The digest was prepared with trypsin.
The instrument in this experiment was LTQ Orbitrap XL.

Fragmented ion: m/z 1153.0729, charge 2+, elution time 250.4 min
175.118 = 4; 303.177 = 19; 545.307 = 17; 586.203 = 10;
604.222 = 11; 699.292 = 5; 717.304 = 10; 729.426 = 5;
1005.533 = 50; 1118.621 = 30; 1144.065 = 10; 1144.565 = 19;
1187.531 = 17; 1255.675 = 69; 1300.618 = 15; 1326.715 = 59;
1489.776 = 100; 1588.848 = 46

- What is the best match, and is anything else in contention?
  SGTQDDIVYAHIFEAILEQR
Chance of being right: 0.99

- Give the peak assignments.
  * 175.118 = y1+
* 303.177 = y2+
* 545.307 = y4+
* 729.426 = y6+
* 1005.533 = y8+
* 1118.621 = y9+
* 1255.675 = y10+
* 1326.715 = y11+
* 1489.776 = y12+
* 1588.848 = y13+
* 604.222 = b6+
* 717.304 = b7+
* 1187.531 = b11+
* 1300.618 = b12+
* 586.203 = b6-H2O+
* 699.292 = b7-H2O+
* 1144.065 = precursor-H2O++
* 1144.565 = precursor-NH3++

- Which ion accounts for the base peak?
  The ion at m/z 1489.776 is y12+, corresponding to the last 12 residues (YAHIFEAILEQR), charge 1+.

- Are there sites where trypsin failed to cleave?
  No missed sites.

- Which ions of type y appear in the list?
  y1, y2, y4, y6, y8, y9, y10, y11, y12 and y13.

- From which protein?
  Transcriptional regulator, GntR family (PP_4283, Q88F16), residues 20 to 39.